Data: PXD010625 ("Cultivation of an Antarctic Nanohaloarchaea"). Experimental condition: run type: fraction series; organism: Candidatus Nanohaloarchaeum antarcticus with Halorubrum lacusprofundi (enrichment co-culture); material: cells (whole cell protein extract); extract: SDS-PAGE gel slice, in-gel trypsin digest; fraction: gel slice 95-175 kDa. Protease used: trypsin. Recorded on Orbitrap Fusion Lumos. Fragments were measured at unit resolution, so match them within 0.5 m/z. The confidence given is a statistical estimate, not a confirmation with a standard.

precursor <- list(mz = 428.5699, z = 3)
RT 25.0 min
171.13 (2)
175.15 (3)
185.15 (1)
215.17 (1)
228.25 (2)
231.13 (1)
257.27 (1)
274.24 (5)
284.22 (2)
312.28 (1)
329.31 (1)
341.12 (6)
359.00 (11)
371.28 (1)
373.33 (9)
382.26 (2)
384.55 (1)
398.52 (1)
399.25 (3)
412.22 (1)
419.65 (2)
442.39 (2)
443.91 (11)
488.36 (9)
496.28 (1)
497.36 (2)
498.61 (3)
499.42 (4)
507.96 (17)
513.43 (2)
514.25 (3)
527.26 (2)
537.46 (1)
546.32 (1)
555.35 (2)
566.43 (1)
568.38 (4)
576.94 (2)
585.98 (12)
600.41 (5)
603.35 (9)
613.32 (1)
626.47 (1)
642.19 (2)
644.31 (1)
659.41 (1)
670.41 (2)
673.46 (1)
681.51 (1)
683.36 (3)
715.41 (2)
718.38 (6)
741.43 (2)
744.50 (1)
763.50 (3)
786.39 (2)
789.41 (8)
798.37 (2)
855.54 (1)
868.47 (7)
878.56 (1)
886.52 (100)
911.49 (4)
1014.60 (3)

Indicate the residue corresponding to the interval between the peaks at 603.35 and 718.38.
The difference is 115.03, which corresponds to aspartate (D), residue mass 115.03.

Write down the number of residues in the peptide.
A total of 12 residues.

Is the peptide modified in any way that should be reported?
No, none to report.

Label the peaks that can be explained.
y1 at 175.15, y2 at 274.24, y3 at 373.33, y4 at 488.36, y5 at 603.35, y6 at 718.38, y7 at 789.41, y8 at 886.52, y8(2+) at 443.91, y9 at 1014.60, y9(2+) at 507.96, y11(2+) at 585.98, b2 at 171.13, b9 at 911.49, y8-18 at 868.47, y11-18(2+) at 576.94

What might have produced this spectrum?
LGVKPADDDVVR (99%)

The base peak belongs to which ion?
The peak at m/z 886.52 is the ion y8, which here means the last 8 residues (PADDDVVR), charge 1+.

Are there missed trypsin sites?
There are none.

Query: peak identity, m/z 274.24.
At m/z 274.24 the ion is y2, which denotes the last 2 residues (VR), charge 1+.

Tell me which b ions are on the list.
b2 and b9.